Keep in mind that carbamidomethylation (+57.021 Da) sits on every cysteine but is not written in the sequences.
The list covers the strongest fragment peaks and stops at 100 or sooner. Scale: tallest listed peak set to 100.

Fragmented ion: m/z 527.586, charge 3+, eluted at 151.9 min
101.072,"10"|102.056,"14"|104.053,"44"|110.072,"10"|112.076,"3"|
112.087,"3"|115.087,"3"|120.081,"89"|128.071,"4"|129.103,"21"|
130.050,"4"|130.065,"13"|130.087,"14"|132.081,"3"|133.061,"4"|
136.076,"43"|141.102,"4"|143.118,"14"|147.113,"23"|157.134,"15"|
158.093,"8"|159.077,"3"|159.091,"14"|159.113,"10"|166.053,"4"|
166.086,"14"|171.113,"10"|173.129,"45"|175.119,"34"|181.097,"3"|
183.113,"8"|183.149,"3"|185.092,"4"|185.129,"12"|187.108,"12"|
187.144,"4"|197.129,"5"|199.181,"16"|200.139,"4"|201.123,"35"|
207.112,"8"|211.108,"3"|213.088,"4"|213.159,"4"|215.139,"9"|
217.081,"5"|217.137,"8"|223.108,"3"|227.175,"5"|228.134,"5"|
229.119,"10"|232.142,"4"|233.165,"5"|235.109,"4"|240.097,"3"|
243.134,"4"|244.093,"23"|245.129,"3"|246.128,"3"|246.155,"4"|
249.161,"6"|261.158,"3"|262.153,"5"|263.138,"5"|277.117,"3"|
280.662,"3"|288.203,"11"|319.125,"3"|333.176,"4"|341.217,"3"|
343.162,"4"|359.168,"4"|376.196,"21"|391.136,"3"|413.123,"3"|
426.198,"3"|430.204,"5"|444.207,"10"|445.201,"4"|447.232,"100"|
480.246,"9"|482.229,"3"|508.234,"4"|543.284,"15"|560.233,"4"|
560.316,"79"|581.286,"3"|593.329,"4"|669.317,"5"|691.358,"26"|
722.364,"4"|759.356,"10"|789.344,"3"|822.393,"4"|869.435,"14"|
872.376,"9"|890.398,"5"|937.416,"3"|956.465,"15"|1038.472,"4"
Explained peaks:
y1 +R: 175.12
y2 +S: 262.15
y3 +N: 376.20
y4 +A: 447.23
y5 +I: 560.32
y5++: 280.66
y6 +M: 691.36
y7 +M: 822.39
y8 +D: 937.42
y9 +T: 1038.47
b2 +SL: 201.12
b4 +DQ: 444.21
b5 +V: 543.28
b7 +TD: 759.36
b8 +M: 890.40
y1-NH3: 158.09
y2-NH3: 245.13
y3-NH3: 359.17
y4-NH3: 430.20
b2-H2O: 183.11
b4-H2O: 426.20
b8-H2O: 872.38
a2: 173.13
IA-CO internal: 157.13
IA internal: 185.13
QV-CO internal: 200.14
TD internal: 217.08
QV internal: 228.13
LD internal: 229.12
DQ internal: 244.09
DQV internal: 343.16
Imm-Q: 101.07
Imm-M: 104.05
Imm-R-NH3: 112.09
Assignment: SLDQVTDMMIANSR, 0.99
PTMs: none; Formula: C63H109N19O24S2; Monoisotopic mass: 1579.7334 Da; Matched intensity: 51%; Backbone bonds with an ion: 11 of 13; Protein: Partitioning defective 6 homolog beta (PARD6B, Q9BYG5); Location: 227-240; Precursor neutral mass: 1579.736 Da

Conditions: organism=Homo sapiens. Sample details: material: colorectal tissue, microdissected cells (FFPE); clinical group: cancer. Proteins were cut into peptides with trypsin. Fragmentation type: HCD.